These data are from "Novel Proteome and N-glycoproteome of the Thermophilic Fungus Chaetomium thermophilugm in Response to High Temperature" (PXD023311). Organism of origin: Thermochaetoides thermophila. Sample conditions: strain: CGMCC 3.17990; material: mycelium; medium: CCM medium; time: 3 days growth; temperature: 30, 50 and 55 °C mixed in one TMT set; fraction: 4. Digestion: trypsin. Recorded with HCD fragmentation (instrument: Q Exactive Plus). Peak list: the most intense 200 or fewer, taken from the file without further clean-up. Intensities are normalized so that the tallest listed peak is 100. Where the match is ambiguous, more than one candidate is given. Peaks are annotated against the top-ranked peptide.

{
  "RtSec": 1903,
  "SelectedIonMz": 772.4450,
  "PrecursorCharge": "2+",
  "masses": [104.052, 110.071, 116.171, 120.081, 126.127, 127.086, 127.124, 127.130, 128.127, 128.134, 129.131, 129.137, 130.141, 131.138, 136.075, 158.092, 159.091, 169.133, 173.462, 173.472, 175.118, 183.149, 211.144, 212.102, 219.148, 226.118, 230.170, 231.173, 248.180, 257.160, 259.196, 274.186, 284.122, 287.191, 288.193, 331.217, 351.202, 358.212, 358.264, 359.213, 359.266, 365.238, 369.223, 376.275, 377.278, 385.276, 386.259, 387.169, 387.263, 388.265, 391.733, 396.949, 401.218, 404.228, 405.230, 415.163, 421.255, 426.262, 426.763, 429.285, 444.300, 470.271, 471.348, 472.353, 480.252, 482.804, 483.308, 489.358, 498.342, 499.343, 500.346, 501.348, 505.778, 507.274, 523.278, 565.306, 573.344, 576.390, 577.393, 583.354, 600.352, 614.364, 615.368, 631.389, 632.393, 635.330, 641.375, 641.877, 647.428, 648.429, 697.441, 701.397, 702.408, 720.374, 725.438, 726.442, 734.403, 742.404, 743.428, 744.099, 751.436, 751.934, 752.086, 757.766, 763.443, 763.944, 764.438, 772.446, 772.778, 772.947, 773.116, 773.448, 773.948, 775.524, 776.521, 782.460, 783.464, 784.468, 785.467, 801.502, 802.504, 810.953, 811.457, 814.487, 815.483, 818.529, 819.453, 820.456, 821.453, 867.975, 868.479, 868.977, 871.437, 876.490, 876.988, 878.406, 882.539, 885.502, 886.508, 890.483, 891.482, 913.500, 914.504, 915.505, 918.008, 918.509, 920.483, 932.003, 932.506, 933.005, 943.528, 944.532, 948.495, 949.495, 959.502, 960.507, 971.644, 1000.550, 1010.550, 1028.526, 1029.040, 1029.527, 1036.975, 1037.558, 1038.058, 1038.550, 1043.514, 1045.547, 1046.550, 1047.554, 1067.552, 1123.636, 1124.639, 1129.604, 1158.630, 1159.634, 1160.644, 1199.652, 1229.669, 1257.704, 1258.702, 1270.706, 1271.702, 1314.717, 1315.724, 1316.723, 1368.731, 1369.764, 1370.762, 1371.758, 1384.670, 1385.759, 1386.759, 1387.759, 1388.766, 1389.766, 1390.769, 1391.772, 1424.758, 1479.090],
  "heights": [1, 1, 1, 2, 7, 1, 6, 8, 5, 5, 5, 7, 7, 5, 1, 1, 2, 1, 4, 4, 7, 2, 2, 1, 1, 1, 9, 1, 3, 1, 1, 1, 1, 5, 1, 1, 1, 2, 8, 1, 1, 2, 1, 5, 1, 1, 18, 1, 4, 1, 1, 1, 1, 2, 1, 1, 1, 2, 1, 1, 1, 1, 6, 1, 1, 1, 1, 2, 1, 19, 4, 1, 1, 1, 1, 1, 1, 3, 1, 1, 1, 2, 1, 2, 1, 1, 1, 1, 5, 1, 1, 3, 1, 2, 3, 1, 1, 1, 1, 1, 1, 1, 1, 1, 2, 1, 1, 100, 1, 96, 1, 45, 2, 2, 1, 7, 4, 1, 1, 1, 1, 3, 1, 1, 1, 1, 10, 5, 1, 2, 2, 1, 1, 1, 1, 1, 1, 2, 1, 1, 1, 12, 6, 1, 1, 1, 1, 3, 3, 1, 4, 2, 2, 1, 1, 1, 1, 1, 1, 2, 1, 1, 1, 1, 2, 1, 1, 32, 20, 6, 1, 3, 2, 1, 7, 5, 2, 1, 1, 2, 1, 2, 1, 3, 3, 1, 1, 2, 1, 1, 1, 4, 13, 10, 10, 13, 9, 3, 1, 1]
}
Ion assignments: 175.118 [y1] | 274.186 [y2] | 421.255 [y3] | 631.389 [y5] | 819.453 [y7] | 948.495 [y8] | 1045.547 [y9] | 523.278 [y9^2] | 1158.630 [y10] | 1257.704 [y11] | 287.191 [b1] | 386.259 [b2] | 499.343 [b3] | 725.438 [b5] | 782.460 [b6] | 913.500 [b7] | 1010.550 [b8] | 1123.636 [b9] | 1270.706 [b10] | 1369.764 [b11] | 158.092 [y1-NH3] | 257.160 [y2-NH3] | 404.228 [y3-NH3] | 614.364 [y5-NH3] | 1028.526 [y9-NH3] | 259.196 [a1] | 358.264 [a2] | 471.348 [a3] | 697.441 [a5] | 885.502 [a7] | 763.443 [precursor-H2O^2] | 772.446 [precursor^2] | 183.149 [int(IP-CO)] | 211.144 [int(IP)] | 284.122 [int(PEG)] | 358.212 [int(PLF)] | 415.163 [int(PEGM)] | 104.052 [immonium M] | 120.081 [immonium F] | 230.170 [cleaved tag] | 126.127 [tag reporter] | 127.124 [tag reporter] | 127.130 [tag reporter] | 128.127 [tag reporter] | 128.134 [tag reporter] | 129.131 [tag reporter] | 129.137 [tag reporter] | 130.141 [tag reporter] | 131.138 [tag reporter] | 231.173 [cleaved tag 13C] | 288.193 [b1 13C] | 359.213 [int(PLF) 13C] | 359.266 [a2 13C] | 387.263 [b2 13C] | 388.265 [b2 13C2] | 405.230 [y3-NH3 13C] | 472.353 [a3 13C] | 500.346 [b3 13C] | 501.348 [b3 13C2] | 615.368 [y5-NH3 13C] | 632.393 [y5 13C] | 726.442 [b5 13C] | 763.944 [precursor-H2O^2 13C] | 772.947 [precursor^2 13C] | 773.448 [precursor^2 13C2] | 773.948 [precursor^2 13C3] | 783.464 [b6 13C] | 784.468 [b6 13C2] | 785.467 [b6 13C3] | 820.456 [y7 13C] | 821.453 [y7 13C2] | 886.508 [a7 13C] | 914.504 [b7 13C] | 915.505 [b7 13C2] | 949.495 [y8 13C] | 1029.527 [y9-NH3 13C] | 1046.550 [y9 13C] | 1047.554 [y9 13C2] | 1124.639 [b9 13C] | 1159.634 [y10 13C] | 1160.644 [y10 13C2] | 1258.702 [y11 13C] | 1271.702 [b10 13C] | 1370.762 [b11 13C] | 1371.758 [b11 13C2]
ID: (+229.16)-GVIPEGMPLFVR (prob. 0.99)
Mods: a TMT 6/10/11-plex tag on the N-terminus
Calculated mass: 1542.8795 Da
Mass error: -2.6 ppm
Bonds covered: 11 of 11
Species: Chaetomium thermophilum
Observed mass: 1542.875 Da
Residues the ladder does not order: none